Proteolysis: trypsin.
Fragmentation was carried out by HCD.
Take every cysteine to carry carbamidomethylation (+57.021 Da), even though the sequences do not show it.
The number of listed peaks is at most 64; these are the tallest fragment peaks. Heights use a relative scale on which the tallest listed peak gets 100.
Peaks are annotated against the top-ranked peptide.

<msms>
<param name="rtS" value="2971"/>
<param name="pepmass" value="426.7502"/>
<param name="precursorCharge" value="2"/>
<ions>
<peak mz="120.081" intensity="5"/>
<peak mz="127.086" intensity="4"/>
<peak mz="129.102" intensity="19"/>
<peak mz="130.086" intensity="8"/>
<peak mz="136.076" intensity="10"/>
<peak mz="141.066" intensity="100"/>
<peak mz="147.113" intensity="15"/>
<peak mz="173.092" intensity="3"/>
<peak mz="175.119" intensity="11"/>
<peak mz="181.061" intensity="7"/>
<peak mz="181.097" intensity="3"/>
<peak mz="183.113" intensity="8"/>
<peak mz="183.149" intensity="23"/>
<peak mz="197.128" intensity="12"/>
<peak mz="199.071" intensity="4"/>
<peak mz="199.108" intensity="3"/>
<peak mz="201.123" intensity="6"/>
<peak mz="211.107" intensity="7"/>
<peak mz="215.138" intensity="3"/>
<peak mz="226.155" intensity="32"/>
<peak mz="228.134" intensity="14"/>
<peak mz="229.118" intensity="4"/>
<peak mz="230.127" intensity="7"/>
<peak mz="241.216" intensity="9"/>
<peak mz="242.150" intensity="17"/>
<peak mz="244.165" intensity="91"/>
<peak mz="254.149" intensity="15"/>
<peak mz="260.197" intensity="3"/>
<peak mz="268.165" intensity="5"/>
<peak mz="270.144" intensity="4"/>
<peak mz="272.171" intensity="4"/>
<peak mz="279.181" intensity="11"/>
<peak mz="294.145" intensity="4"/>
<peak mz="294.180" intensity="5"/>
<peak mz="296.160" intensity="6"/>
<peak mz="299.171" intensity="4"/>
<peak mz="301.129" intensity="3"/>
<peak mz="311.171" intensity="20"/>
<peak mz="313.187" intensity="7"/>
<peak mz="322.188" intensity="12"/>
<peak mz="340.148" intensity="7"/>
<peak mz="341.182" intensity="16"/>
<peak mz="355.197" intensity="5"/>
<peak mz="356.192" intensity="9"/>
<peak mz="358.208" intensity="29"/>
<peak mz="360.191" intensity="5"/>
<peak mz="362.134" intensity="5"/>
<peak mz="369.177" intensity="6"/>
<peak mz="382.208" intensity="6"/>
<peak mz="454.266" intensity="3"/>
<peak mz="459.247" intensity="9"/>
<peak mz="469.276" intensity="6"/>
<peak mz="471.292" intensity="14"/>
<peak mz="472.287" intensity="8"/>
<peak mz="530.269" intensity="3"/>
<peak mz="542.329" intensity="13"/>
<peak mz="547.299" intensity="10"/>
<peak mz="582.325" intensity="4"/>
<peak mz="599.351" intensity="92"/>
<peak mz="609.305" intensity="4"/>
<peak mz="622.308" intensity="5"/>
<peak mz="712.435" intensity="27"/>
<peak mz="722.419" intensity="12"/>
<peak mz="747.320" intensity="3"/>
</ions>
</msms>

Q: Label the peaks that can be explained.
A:
147.11 → y1
244.17 → y2
358.21 → y3
471.29 → y4
542.33 → y5
599.35 → y6
712.44 → y7
141.07 → b1
254.15 → b2
311.17 → b3
382.21 → b4
129.10 → y1-18
130.09 → y1-17
341.18 → y3-17
454.27 → y4-17
582.33 → y6-17
226.16 → a2
228.13 → internal-LN
242.15 → internal-IGA
299.17 → internal-ALN
356.19 → internal-GALN

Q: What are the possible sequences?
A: (+43.01)-PIGALNPK - near certain, 99%

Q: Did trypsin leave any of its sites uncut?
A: None present.